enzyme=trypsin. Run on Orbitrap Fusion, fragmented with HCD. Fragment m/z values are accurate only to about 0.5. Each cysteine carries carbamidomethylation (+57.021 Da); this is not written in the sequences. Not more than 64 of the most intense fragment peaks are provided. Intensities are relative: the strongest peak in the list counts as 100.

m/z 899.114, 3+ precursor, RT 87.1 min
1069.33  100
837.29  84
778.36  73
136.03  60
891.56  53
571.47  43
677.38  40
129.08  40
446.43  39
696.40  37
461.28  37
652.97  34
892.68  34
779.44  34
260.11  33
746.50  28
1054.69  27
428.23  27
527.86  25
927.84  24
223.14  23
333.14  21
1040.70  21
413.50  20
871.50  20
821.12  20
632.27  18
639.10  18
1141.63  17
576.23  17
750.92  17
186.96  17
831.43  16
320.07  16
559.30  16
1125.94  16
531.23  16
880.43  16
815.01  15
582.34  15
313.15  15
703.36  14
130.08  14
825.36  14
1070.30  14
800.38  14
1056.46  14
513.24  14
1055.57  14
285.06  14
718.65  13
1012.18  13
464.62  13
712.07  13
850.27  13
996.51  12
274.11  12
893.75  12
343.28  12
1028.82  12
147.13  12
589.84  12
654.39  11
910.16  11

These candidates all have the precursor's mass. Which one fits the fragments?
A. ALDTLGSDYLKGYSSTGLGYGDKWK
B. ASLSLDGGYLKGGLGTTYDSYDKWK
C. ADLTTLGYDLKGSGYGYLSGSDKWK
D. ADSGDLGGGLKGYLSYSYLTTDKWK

Candidate D: ADSGDLGGGLKGYLSYSYLTTDKWK. Compare the matched b and y ions: 7 for A, 6 for B, 9 for C and 23 for D.

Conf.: 0.99
Marked peaks: y1-H2O at 129.08; imm. Y at 136.03; y1 at 147.13; b2 at 186.96; b3 at 274.11; b4-H2O at 313.15; y2 at 333.14; b5-H2O at 428.23; y7++ or b5 at 446.43; y3 at 461.28; y8++ at 527.86; a6 at 531.23; b6 or y4-NH3 at 559.30; y9++ at 571.47; y4 at 576.23; b14++ at 652.97; y5 at 677.38; b15++ at 696.40; y20+++ at 750.92; y6 at 778.36; y6 isotope at 779.44; b10-H2O or y13-H2O++ at 825.36; y23+++ at 837.29; y7 at 891.56; y7 isotope at 892.68; y17++ at 1012.18; y18++ at 1040.70; y8 at 1054.69; y8 isotope at 1055.57; y19++ at 1069.33; y20++ at 1125.94; y9 at 1141.63